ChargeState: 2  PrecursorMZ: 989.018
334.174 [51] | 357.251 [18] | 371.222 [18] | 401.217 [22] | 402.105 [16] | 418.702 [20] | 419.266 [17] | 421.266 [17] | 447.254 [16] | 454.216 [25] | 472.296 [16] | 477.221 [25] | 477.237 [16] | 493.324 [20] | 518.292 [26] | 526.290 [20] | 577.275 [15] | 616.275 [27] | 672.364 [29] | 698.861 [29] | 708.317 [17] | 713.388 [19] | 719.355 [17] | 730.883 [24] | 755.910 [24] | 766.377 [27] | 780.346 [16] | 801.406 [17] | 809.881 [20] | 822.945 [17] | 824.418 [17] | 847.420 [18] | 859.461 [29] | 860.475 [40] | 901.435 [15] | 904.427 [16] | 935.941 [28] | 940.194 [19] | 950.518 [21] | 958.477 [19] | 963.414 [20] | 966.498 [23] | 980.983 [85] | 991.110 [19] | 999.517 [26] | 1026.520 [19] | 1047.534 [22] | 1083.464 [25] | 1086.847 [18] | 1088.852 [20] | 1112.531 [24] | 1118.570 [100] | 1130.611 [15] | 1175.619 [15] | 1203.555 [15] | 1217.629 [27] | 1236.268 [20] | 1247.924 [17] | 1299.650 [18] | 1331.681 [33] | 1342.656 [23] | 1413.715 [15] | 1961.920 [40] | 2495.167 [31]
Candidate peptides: {"SVFIAQNVASLQELGGSEK": "firm, 99%"}
Mods: none
Explained intensity: 27%
Backbone bonds with an ion: 10 of 18
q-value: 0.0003
Source protein: E3 ubiquitin-protein ligase UBR4 (Ubr4, A2AN08)
Protein's organism: Mus musculus
Residues the ladder does not order: S1-F3, S10-L11, E13-L14, G15-K19
Identified fragments: 334.174: b3; 419.266: a4; 447.254: b4; 477.237: y5; 518.292: b5; 719.355: y7; 847.420: y8; 859.461: b8; 999.517: b10-H2O; 1047.534: y10; 1118.570: y11; 1130.611: b11; 1217.629: y12; 1331.681: y13

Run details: Sample species: Mus musculus. The sample: material: sperm from caudal epididymis; time: 8 weeks old; multiplexed genotypes: Tmem232 knockout and wild type. Protein digestion was performed with trypsin. The data come from timsTOF Pro. Charge deconvolution was applied to those fragments whose charge was readable.